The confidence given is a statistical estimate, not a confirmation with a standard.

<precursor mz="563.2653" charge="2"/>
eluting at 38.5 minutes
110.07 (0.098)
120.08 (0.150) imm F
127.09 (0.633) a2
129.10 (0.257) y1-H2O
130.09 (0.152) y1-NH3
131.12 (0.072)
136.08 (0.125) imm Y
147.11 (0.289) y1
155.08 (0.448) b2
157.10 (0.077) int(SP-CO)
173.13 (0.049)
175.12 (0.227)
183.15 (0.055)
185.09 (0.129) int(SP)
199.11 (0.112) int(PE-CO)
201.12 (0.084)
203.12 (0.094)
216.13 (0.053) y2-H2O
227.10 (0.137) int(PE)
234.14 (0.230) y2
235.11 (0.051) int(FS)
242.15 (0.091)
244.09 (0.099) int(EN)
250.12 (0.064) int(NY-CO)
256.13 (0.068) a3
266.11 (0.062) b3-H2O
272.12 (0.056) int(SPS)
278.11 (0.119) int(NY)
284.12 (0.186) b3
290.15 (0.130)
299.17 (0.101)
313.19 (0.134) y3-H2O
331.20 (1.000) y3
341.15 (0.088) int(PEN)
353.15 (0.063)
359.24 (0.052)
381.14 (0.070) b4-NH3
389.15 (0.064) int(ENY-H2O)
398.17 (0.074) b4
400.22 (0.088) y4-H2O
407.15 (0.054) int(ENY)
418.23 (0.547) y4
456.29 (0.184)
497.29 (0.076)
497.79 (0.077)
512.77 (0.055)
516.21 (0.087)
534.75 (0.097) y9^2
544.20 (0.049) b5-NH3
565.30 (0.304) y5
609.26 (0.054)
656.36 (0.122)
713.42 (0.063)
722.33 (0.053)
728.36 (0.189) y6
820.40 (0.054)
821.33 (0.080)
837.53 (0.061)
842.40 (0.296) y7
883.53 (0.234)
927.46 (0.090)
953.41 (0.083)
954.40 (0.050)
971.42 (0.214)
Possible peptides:
#1 GPENYFSPSK | 99%
PTMs: none; Chemical formula: C51H72N12O17; Calculated mass: 1124.5138 Da; Intensity explained: 70%; Protein: TPR and ankyrin repeat-containing protein 1 (TRANK1, O15050); Position in protein: 2735-2744; Observed mass: 1124.516 Da

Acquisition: This sample is of Homo sapiens origin. The sample: clinical group: histologically normal; time: adult; material: CD8+ T cells; extract: basic reversed-phase peptide fractionation; method: basic reversed-phase fractionation, LTQ Orbitrap Elite; fraction: 05. The protease used was trypsin. The data were collected using HCD fragmentation.